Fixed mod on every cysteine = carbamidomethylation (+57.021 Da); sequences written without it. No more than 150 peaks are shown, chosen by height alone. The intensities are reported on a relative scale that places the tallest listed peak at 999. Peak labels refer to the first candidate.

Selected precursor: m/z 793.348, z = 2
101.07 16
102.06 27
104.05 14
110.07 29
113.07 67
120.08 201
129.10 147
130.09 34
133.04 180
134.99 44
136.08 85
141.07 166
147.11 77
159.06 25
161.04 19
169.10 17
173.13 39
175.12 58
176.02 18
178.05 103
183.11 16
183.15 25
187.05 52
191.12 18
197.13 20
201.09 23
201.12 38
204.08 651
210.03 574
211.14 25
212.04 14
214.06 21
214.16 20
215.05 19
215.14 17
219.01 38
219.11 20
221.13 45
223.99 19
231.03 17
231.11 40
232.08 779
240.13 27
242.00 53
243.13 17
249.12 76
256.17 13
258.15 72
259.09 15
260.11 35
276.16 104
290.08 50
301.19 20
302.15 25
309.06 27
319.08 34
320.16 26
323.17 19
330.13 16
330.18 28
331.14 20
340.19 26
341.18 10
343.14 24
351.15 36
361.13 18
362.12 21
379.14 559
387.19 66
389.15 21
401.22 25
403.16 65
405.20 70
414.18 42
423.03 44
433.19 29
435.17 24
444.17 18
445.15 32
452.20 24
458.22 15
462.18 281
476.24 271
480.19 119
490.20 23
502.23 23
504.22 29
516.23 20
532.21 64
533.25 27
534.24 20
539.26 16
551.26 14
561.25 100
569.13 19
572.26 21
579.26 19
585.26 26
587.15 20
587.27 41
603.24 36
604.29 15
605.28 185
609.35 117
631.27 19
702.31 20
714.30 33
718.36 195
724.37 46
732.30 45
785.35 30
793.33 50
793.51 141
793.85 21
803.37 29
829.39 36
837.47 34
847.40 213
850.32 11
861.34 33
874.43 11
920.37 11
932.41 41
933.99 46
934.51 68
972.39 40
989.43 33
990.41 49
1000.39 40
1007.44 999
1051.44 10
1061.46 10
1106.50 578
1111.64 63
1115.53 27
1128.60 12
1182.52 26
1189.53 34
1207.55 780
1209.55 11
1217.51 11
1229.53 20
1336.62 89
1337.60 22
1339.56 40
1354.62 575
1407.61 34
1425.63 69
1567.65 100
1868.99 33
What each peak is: 1007.44: y8, 1207.55: y10, 232.08: b2, 204.08: a2, 1106.50: y9, 1354.62: y11, 379.14: b3, 462.18: b4-18, 476.24: y4, 847.40: y7, 120.08: imm. F, 718.36: y6, 605.28: y5, 133.04: a1, 129.10: y1-18, 480.19: b4, 276.16: y2, 561.25: b5-18, 1336.62: y11-18, 147.11: y1, 249.12: FT internal, 258.15: y2-18, 405.20: y3, 387.19: y3-18, 403.16: CEL internal, 532.21: CELE internal, 290.08: CE internal, 990.41: y8-17, 221.13: FT-28 internal, 587.27: y5-18, 231.11: FT-18 internal, 173.13: TV-28 internal, 201.12: TV internal, 351.15: a3, 829.39: y7-18, 260.11: VC internal, 130.09: y1-17, 989.43: y8-18, 102.06: imm. E, 320.16: AFT internal, 302.15: AFT-18 internal, 452.20: a4, 490.20: TVCE internal, 502.23: VCEL internal, 201.09: EA internal, 1337.60: y11-17, 389.15: VCE internal, 214.06: b2-18, 219.11: AF internal, 579.26: b5, 361.13: b3-18, 191.12: AF-28 internal, 215.14: EL-28 internal, 243.13: EL internal, 330.13: EAE internal, 183.11: TV-18 internal, 259.09: EE internal, 458.22: y4-18, 850.32: b7-18
First choice: CAFTVCELEAEEK [99%]
PTMs: only the fixed ones; Elemental formula: C66H104N16O25S2; Matched intensity: 70%; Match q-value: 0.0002; Taxon: Acanthamoeba castellanii

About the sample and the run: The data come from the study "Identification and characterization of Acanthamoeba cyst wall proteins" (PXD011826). Species of origin: Acanthamoeba castellanii str. Neff. Experimental condition: strain: Neff; material: purified mature cyst walls. Digestion of the proteins employed trypsin.